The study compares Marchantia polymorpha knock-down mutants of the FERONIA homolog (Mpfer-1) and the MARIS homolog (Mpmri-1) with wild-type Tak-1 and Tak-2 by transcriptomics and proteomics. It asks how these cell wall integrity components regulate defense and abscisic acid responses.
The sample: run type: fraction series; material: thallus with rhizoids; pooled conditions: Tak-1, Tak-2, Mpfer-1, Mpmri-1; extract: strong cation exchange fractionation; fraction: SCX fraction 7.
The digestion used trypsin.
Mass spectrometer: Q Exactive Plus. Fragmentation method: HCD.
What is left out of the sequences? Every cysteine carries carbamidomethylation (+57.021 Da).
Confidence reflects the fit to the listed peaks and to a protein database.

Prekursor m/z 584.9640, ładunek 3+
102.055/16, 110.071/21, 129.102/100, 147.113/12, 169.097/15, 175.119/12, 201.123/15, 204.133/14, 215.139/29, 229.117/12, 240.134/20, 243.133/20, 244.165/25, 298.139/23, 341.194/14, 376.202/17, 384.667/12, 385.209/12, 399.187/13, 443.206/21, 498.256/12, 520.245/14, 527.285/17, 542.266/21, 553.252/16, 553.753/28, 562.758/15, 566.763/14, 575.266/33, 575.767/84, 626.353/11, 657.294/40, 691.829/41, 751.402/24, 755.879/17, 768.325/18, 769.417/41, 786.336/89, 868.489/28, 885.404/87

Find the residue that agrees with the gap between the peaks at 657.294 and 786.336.
Subtraction gives 129.042, which matches the residue mass of glutamate (E) (129.043).

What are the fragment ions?
y1 = 147.113, y2 = 204.133, y3 = 341.194, y5 = 542.266, y6 = 657.294, y7 = 786.336, y8 = 885.404, y8^2+ = 443.206, y13^2+ = 691.829, y14^2+ = 755.879, b2 = 243.133, b7 = 769.417, b7^2+ = 385.209, b8 = 868.489, y1-18 = 129.102, y7-18 = 768.325, y7-18^2+ = 384.667, b7-18 = 751.402, b7-18^2+ = 376.202, a2 = 215.139, PA internal = 169.097, TV internal = 201.123, VE internal = 229.117, PAE internal = 298.139, PAET internal = 399.187, PAETV internal = 498.256, Imm-E = 102.055, Imm-H = 110.071

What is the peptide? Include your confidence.
* LEKPAETVVEDNSHGK - 99%

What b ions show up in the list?
b2, b7 and b8.

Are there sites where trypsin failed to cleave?
Zero missed sites.